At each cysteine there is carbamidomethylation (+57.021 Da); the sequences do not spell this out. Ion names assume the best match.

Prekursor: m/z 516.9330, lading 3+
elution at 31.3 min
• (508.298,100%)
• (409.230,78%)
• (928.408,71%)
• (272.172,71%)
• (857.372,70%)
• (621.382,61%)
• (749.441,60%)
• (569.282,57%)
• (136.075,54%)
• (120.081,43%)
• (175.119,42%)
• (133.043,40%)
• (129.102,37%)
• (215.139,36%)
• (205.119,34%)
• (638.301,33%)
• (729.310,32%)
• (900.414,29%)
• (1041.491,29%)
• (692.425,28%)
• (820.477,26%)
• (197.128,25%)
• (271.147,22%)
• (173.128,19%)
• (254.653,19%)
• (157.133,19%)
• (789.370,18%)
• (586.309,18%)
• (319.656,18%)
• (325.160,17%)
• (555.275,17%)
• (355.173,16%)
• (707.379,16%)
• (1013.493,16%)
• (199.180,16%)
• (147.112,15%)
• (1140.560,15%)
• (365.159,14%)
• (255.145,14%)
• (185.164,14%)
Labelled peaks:
y1+ 175.119
y2+ 272.172
y3+ 409.230
y3++ 205.119
y4+ 508.298
y4++ 254.653
y5+ 621.382
y6+ 692.425
y7+ 749.441
y8+ 820.477
b3+ 325.160
b5+ 569.282
b6+ 729.310
b6++ 365.159
b8+ 857.372
b9+ 928.408
b10+ 1041.491
b11+ 1140.560
y2-NH3+ 255.145
a9+ 900.414
a10+ 1013.493
imm. F 120.081
imm. C(cam) 133.043
First choice: [Gln->pyro-Glu]-QGRPFCAGALVHPR (0.99)
Mods: cyclisation to pyroglutamate on the N-terminus | Formula: C68H105N23O17S | Monoisotopic mass: 1547.7780 Da | Explained intensity: 71% | Bonds covered: 10 of 13 | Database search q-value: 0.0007 | Measured neutral mass: 1547.777 Da | Order not shown by the fragments: Q1-R3, P4-F5

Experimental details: The proteins had been digested by trypsin. The instrument in this experiment was Q Exactive HF; ions were fragmented by HCD.